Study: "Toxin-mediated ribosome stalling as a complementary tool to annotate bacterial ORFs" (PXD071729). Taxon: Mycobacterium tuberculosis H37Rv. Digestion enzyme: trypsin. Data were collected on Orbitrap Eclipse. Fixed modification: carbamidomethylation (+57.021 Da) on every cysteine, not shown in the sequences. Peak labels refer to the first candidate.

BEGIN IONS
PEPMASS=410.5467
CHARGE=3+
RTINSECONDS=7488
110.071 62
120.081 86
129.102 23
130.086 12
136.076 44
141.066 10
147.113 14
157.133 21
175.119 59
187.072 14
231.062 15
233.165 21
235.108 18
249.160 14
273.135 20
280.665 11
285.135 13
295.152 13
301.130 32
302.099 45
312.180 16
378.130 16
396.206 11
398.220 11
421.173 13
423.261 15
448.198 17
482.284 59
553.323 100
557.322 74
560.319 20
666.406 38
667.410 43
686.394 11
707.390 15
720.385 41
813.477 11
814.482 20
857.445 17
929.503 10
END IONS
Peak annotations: {"imm. H": 110.071, "imm. Y": 136.076, "y(1)": 175.119, "y(4)": 557.322, "y(5)": 720.385, "y(6)": 857.445}
Top hit: VAAMHYPVWR
Reliability: 90%
Mods: none
Elemental formula: C58H84N16O12S
Bonds covered: 4 of 9
Taxon: Mycobacterium tuberculosis
Probably co-isolated: IADDFLAGLHR (3+), giving y(2) 312.180, y(4) 482.284, y(5) 553.323, y(6) 666.406, y(7) 813.477